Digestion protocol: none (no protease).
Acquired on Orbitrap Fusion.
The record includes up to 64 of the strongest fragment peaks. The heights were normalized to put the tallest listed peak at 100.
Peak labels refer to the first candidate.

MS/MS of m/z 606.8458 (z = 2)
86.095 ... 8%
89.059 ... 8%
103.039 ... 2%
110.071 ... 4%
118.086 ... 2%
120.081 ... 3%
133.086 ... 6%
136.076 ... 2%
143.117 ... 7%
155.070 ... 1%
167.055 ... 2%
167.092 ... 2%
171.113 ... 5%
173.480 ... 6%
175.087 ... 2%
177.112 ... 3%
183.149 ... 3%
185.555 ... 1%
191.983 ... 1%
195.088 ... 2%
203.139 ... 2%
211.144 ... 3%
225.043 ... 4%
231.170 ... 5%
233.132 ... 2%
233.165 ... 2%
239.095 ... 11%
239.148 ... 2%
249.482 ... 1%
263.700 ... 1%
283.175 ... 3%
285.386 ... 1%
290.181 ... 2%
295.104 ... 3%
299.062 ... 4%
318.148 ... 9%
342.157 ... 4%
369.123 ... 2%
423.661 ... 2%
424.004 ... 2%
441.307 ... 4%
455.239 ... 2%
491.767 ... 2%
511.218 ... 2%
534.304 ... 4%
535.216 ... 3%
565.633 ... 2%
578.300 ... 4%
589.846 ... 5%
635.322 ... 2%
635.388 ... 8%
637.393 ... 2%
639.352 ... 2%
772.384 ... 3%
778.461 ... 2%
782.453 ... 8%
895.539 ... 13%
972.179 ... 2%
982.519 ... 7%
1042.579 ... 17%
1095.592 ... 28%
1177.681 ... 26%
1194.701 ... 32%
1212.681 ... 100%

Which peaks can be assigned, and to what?
imm L/I = 86.095; imm H = 110.071; y1 = 118.086; imm F = 120.081; a2 = 143.117; b2 = 171.113; y2 = 231.170; b3 = 318.148; int. FGH = 342.157; y4 = 441.307; int. LFGH = 455.239; b9++ = 491.767; b5 = 578.300; b6 = 635.322; y6 = 635.388; b7 = 772.384; y7 = 782.453; y8 = 895.539; b9 = 982.519; y9 = 1042.579; b10 = 1095.592; precursor = 1212.681

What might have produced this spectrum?
GLM[Oxidation]LFGHPLLV [99%]

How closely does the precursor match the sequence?
The error is +2.8 ppm, given a calculated m/z of 606.8441.

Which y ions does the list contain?
y1, y2, y4, y6, y7, y8 and y9.

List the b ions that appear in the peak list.
b2, b3, b5, b6, b7, b9 and b10.